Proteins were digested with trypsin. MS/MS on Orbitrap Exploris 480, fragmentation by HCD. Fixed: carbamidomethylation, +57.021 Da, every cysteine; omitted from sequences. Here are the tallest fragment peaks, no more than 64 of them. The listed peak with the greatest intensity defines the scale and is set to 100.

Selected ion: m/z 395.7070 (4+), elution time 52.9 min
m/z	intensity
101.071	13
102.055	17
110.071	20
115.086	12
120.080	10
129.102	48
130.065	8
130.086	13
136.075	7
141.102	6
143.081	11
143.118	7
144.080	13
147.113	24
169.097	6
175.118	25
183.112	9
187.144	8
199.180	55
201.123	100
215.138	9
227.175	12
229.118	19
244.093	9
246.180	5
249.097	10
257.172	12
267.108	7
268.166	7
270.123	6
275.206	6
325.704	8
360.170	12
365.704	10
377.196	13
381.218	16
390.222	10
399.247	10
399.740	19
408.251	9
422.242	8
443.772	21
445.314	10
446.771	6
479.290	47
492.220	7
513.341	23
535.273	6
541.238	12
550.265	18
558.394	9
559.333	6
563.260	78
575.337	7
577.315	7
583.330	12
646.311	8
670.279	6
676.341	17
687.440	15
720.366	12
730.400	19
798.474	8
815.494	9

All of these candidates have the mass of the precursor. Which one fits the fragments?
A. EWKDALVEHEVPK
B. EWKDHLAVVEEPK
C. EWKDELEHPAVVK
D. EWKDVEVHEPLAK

Pick C, EWKDELEHPAVVK. Matches (b and y ions) = 2 for A, 2 for B, 8 for C and 2 for D.

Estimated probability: 0.99
Peak assignments: 147.113 = y1, 246.180 = y2, 513.341 = y5, 257.172 = y5++, 325.704 = y6++, 390.222 = y7++, 446.771 = y8++, 422.242 = y11+++, 129.102 = y1-H2O, 130.086 = y1-NH3, 381.218 = y7-H2O++, 541.238 = b4-H2O, 670.279 = b5-H2O, 102.055 = a1, 110.071 = imm H